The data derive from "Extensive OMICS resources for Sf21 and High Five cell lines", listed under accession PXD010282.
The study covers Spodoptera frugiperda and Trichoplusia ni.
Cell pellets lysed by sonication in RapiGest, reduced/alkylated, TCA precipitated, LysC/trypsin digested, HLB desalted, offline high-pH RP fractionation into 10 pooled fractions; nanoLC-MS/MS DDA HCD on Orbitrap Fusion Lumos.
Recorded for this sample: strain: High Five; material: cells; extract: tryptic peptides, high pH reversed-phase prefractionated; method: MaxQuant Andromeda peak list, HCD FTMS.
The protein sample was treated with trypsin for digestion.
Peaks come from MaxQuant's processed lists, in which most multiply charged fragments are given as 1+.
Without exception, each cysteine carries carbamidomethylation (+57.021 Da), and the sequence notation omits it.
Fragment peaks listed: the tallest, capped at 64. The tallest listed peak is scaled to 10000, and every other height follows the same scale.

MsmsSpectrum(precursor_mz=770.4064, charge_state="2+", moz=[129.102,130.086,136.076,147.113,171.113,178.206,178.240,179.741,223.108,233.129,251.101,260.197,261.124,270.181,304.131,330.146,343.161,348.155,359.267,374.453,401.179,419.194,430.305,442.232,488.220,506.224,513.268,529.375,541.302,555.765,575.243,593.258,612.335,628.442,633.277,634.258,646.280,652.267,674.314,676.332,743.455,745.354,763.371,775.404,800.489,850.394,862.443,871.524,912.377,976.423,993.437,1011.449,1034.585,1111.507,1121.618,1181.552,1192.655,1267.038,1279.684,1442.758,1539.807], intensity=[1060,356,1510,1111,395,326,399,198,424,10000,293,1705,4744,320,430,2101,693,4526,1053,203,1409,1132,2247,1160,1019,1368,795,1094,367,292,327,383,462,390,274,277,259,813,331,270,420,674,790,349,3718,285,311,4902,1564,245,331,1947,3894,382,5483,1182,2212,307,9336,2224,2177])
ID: PYSASYAGDVVAVIK
Reliability: confident
Mods: none; Calculated mass: 1538.7981 Da; Mass error: +0.1 ppm; Intensity explained: 88%; Backbone bonds with an ion: 14 of 14; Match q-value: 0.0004; Protein match: aldehyde dehydrogenase (NAD(+)) (LOC113503573, A0A7E5WMP6); Species: Trichoplusia ni
What each peak is:
129.10	y1-H2O
130.09	y1-NH3
136.08	imm(Y)
147.11	y1
171.11	internal VA
223.11	internal YS-CO
233.13	a2
251.10	internal YS
260.20	y2
261.12	b2
270.18	internal VVA
330.15	b3-H2O
343.16	internal AGDV
348.16	b3
359.27	y3
401.18	b4-H2O
419.19	b4
430.31	y4
488.22	b5-H2O
506.22	b5
529.38	y5
628.44	y6
743.46	y7
800.49	y8
871.52	y9
912.38	b9
993.44	b10-H2O
1011.45	b10
1034.59	y10
1121.62	y11
1181.55	b12
1192.66	y12
1279.68	y13
1442.76	y14
1539.81	precursor